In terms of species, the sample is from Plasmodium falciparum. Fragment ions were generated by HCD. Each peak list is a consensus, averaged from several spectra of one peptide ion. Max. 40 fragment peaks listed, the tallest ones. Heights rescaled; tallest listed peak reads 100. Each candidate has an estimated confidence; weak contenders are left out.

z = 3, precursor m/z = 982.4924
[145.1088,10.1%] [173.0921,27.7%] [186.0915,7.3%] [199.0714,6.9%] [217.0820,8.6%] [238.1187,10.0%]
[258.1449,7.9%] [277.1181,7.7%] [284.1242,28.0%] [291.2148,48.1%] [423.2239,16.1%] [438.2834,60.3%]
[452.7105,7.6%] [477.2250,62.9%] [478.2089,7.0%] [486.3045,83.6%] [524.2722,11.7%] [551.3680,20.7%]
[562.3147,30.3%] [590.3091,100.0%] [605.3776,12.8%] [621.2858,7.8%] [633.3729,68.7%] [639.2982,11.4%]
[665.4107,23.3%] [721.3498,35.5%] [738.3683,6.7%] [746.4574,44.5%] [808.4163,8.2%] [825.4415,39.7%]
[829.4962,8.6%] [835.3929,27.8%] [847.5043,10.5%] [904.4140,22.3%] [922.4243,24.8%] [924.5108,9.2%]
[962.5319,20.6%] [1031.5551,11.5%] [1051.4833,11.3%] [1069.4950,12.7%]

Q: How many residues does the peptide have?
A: Residues: 22.

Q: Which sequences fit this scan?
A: [+144.1021]-LLDFITDC[+57.0215]INVTNDENVC[+57.0215]NLFK[+144.1021] [0.99]

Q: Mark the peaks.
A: intact tag at 145.1088, internal TD-18 at 199.0714, internal TD at 217.0820, y1 at 291.2148, y2 at 438.2834, b3 at 486.3045, y3 at 551.3680, a4 at 605.3776, b4 at 633.3729, y4 at 665.4107, b5 at 746.4574, y5-17 at 808.4163, y5 at 825.4415, b6-18 at 829.4962, b6 at 847.5043, y6 at 924.5108, b7 at 962.5319